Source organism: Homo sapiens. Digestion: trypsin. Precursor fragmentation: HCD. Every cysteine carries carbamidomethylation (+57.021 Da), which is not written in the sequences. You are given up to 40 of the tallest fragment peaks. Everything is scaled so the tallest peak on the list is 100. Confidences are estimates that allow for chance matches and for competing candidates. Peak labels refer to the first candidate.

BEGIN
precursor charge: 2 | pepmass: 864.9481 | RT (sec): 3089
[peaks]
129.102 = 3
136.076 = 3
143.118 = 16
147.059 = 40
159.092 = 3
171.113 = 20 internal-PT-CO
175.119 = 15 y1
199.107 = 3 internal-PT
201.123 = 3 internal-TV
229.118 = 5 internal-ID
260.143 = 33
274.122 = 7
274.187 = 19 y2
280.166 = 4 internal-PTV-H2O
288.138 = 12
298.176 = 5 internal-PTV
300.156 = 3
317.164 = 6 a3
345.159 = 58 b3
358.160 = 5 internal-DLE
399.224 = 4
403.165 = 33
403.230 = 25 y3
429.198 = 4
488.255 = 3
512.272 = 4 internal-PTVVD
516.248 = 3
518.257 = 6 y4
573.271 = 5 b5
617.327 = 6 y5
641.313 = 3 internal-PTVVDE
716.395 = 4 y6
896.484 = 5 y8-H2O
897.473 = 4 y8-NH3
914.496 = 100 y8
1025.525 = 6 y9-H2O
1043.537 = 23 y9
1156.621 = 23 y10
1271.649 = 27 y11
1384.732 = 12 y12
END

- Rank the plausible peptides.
  [Carbamyl]-AVMIDLEPTVVDEVR [near certain, 99%]

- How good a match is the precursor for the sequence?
  By calculation the m/z is 864.9455, which means an error of +3.0 ppm.

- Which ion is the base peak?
  m/z 914.496, ion y8, the last 8 residues (PTVVDEVR), charge 1+.

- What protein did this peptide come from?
  Tubulin alpha-8 chain (TUBA8, Q9NY65), residues 65 to 79.

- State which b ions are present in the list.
  b3 and b5.